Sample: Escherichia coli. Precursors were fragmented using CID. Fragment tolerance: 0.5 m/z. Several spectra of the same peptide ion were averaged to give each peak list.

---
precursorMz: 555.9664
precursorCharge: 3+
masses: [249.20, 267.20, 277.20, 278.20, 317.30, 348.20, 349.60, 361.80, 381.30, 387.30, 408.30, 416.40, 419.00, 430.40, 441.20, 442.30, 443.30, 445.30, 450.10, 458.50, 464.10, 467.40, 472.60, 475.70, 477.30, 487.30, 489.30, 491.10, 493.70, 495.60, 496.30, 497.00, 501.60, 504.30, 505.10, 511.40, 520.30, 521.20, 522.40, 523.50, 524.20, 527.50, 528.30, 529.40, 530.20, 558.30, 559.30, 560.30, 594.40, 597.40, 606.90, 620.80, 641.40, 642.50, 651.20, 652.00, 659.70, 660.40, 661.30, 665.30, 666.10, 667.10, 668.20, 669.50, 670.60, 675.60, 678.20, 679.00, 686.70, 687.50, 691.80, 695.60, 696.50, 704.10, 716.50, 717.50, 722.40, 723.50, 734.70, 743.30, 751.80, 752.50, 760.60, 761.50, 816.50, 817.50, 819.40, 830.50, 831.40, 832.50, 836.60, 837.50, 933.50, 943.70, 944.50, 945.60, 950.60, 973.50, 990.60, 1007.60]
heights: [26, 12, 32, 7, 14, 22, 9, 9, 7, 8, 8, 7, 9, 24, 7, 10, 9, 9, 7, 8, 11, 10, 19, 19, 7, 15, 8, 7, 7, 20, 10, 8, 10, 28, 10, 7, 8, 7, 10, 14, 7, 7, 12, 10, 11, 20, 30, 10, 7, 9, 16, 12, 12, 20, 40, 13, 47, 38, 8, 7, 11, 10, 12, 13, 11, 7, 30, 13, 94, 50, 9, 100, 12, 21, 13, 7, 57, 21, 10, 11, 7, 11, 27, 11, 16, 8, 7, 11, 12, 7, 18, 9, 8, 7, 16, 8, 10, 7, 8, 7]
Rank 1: YLAPITGNNYELGLK
P(correct): 99%
Competing matches: n/a
Modifications: none
Chemical formula: C77H120N18O23
Intensity explained: 40%
Protein: Hydroxamate siderophore receptor FhuE (fhuE, P16869)
Assignments:
a2: 249.20
b2: 277.20
y3: 317.30
b3: 348.20
y7(2+): 419.00
y4: 430.40
b4: 445.30
y8(2+): 475.70
y9(2+): 504.30
b5: 558.30
y5: 559.30
y5 isotope: 560.30
b6-H2O: 641.40
y12(2+): 659.70
y13(2+): 695.60
b13(2+): 704.10
b7: 716.50
b7 isotope: 717.50
y6: 722.40
y6 isotope: 723.50
b14(2+): 760.60
y7-NH3: 819.40
b8: 830.50
y8-NH3: 933.50
b9: 944.50
b9 isotope: 945.60
y8: 950.60
y9: 1007.60